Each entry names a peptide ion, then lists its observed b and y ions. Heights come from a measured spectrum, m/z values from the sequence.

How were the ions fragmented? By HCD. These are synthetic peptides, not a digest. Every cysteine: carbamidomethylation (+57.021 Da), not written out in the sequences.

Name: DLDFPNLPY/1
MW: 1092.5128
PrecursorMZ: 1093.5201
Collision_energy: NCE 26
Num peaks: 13
182.081 1 y1+
279.134 20 y2+
344.145 17 b3+
392.218 11 y3+
491.214 14 b4+
506.261 1 y4+
588.266 6 b5+
603.314 73 y5+
702.309 18 b6+
750.382 10 y6+
815.393 100 b7+
865.409 1 y7+
912.446 2 b8+

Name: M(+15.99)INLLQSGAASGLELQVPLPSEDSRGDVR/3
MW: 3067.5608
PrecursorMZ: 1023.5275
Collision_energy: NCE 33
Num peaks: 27
175.119 38 y1+
261.127 51 b2+
274.187 100 y2+
375.170 78 b3+
488.254 55 b4+
559.265 19 y10++
601.338 11 b5+
664.334 30 y12++
689.369 32 y6+
713.868 9 y13++
804.396 11 y7+
816.428 12 b7+
834.439 16 y15++
944.487 11 b9+
984.013 16 y18++
1015.524 18 b10+
1027.529 16 y19++
1063.048 17 y20++
1098.566 16 y21++
1127.077 21 y22++
1170.593 59 y23++
1234.622 52 y24++
1272.662 27 b13+
1291.164 41 y25++
1327.660 16 y12+
1347.707 19 y26++
1404.728 32 y27++

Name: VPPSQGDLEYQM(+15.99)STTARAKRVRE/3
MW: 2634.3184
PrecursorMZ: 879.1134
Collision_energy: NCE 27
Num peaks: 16
148.060 3 y1+
197.128 33 b2+
294.181 2 b3+
381.213 3 b4+
509.272 4 b5+
681.320 6 b7+
775.415 2 y13++
794.404 2 b8+
856.947 9 y14++
978.010 20 y16++
1035.523 2 y17++
1064.034 14 y18++
1128.063 6 y19++
1171.579 9 y20++
1220.106 100 y21++
1268.632 3 y22++

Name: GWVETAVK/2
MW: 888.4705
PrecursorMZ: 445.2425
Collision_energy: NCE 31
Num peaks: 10
147.113 9 y1+
244.108 73 b2+
246.181 9 y2+
317.218 5 y3+
323.692 2 y6++
343.176 2 b3+
416.732 2 y7++
418.266 16 y4+
547.309 35 y5+
646.377 100 y6+

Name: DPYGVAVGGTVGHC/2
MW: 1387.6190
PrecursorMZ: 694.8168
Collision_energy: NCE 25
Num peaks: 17
179.048 91 y1+
213.087 24 b2+
373.129 12 y3+
376.150 18 b3+
433.172 35 b4+
532.240 54 b5+
603.277 38 b6+
605.796 13 b13++
630.266 13 y6+
637.303 20 y13++
687.288 100 y7+
702.346 44 b7+
786.356 51 y8+
857.393 88 y9+
956.462 18 y10+
1013.483 46 y11+
1176.547 15 y12+

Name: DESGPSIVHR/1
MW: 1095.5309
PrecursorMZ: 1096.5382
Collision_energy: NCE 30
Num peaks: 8
175.119 44 y1+
312.178 8 y2+
411.246 6 y3+
708.415 6 y6+
765.437 7 y7+
852.469 46 y8+
922.427 17 b9+
981.511 100 y9+

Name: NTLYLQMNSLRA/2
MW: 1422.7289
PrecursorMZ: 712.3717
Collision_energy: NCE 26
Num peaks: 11
216.098 47 b2+
329.182 36 b3+
466.753 7 y8++
492.245 20 b4+
604.826 10 y10++
605.329 15 b5+
691.356 23 y6+
819.414 53 y7+
932.498 74 y8+
1095.562 100 y9+
1208.646 26 y10+

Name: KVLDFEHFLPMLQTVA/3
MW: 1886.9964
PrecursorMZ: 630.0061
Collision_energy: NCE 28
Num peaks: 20
189.123 22 y2+
228.171 2 b2+
290.171 6 y3+
418.230 1 y4+
435.229 4 b7++
456.282 5 b4+
508.764 8 b8++
565.306 22 b9++
603.350 1 b5+
613.832 15 b10++
679.352 100 b11++
732.393 2 b6+
735.894 83 b12++
799.924 51 b13++
850.447 37 b14++
869.452 3 b7+
1016.520 3 b8+
1129.604 20 b9+
1357.697 2 b11+
1470.781 2 b12+

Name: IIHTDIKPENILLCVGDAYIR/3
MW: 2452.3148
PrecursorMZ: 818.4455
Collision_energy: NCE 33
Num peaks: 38
175.119 17 y1+
227.175 12 b2+
288.203 4 y2+
364.234 45 b3+
397.214 1 y7++
451.266 6 y3+
465.282 9 b4+
477.229 4 y8++
522.303 68 y4+
524.295 8 b9++
533.771 1 y9++
580.309 28 b5+
581.317 35 b10++
637.330 13 y5+
637.859 26 b11++
693.393 24 b6+
694.352 85 y6+
750.943 4 b13++
793.420 55 y7+
816.924 2 y14++
821.488 9 b7+
880.972 5 y15++
953.451 100 y8+
966.517 1 b17++
995.027 2 y17++
1045.551 4 y18++
1047.583 3 b9+
1066.535 87 y9+
1114.081 5 y19++
1161.626 11 b10+
1179.619 47 y10+
1274.710 7 b11+
1292.703 5 y11+
1387.794 4 b12+
1406.746 5 y12+
1500.878 2 b13+
1535.789 2 y13+
1632.841 14 y14+